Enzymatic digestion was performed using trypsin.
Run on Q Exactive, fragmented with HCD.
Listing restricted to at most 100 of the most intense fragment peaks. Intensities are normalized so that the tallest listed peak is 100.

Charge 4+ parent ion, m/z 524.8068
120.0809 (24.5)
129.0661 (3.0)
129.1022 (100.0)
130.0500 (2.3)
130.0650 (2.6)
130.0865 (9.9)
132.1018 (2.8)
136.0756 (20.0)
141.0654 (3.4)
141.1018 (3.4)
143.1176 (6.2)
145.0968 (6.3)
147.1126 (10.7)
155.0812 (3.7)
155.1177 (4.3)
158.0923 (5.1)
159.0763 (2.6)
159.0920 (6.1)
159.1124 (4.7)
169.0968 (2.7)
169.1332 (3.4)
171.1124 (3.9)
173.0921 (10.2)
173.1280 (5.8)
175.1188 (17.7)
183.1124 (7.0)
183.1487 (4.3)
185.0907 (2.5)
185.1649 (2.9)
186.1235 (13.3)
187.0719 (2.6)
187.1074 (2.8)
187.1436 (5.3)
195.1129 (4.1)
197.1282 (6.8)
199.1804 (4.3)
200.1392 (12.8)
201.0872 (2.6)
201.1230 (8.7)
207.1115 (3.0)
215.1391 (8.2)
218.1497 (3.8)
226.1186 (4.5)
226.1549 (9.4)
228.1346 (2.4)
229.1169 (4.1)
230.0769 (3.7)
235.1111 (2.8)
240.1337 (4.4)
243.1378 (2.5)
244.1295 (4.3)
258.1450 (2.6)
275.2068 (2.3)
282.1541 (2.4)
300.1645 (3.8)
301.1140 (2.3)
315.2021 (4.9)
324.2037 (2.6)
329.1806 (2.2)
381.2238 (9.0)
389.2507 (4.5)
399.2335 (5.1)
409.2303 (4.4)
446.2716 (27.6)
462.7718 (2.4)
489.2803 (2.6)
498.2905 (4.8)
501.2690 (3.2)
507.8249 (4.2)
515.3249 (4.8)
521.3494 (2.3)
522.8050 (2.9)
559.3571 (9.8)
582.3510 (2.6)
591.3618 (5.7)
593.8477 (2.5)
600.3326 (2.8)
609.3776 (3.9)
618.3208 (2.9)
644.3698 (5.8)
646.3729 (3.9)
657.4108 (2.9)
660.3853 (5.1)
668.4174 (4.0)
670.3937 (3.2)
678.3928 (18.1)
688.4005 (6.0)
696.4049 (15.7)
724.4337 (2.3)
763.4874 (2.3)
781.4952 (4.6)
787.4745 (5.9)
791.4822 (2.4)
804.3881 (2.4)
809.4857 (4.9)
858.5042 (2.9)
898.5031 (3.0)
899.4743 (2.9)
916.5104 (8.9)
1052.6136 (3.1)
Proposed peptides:
- ELRPLSITAAKEVEIGGGKK (confidence 99%)
Theoretical neutral mass: 2095.2001 Da
Error: -1.0 ppm
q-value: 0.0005
Observed mass: 2095.198 Da
Order not shown by the fragments: E1-L2, P4-L5
Peak identities:
y1: 147.1126
y2: 275.2068
y4: 389.2507
y5: 446.2716
y6: 559.3571
y7: 688.4005
y8: 787.4745
y9: 916.5104
y10^2: 522.8050
y12^2: 593.8477
y13^2: 644.3698
b2: 243.1378
b3: 399.2335
b5: 609.3776
b6: 696.4049
b7: 809.4857
b10: 1052.6136
y1-18: 129.1022
y1-17: 130.0865
y3-17: 315.2021
y7-18: 670.3937
y9-18: 898.5031
y9-17: 899.4743
b3-18: 381.2238
b4-17^2: 240.1337
b5-18: 591.3618
b6-18: 678.3928
b7-18: 791.4822
b11-17^2: 582.3510
b12-18^2: 646.3729
a2: 215.1391
a7: 781.4952
internal TAA-18: 226.1186
internal IGG: 228.1346
internal TAA: 244.1295
internal GGGK: 300.1645
internal AKE: 329.1806